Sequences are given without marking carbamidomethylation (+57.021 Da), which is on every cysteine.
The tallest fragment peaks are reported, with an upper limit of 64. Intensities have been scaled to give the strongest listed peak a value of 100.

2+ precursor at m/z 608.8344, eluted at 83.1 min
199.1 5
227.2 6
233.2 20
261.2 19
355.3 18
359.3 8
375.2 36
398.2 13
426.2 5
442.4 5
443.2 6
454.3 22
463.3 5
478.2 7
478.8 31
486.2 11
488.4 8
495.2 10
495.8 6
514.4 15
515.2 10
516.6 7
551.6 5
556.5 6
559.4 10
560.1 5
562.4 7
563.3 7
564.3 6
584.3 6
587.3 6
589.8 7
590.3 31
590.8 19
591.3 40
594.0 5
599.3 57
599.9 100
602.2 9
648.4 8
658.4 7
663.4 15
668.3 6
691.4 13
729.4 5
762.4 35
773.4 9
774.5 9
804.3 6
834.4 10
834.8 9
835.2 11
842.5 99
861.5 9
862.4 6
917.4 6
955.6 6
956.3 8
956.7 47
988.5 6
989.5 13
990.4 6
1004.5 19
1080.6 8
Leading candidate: FLNPSAVEALR (confidence 0.99)
Mods: none
Chemical formula: C55H89N15O16
Share of listed intensity explained: 43%
Bond coverage: 6 of 10
Observed mass: 1215.654 Da
Fragment annotation: 359.3 -> y3, 488.4 -> y4, 587.3 -> y5, 658.4 -> y6, 842.5 -> y8, 956.7 -> y9, 478.8 -> y9^2+, 261.2 -> b2, 375.2 -> b3, 559.4 -> b5, 729.4 -> b7, 454.3 -> b4-H2O, 233.2 -> a2, 599.9 -> precursor-H2O^2+

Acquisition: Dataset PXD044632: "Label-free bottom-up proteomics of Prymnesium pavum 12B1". This sample is of Prymnesium parvum origin. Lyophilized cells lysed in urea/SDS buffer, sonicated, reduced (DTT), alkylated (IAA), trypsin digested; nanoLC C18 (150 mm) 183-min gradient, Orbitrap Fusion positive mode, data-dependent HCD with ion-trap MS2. Conditions of this sample: strain: 12B1; material: lyophilized cell pellet; extract: tryptic peptides (urea/SDS lysate). Digestion enzyme: trypsin. Precursors were fragmented using CID; instrument: Orbitrap Fusion. Expect fragment mass errors of up to 0.5 m/z.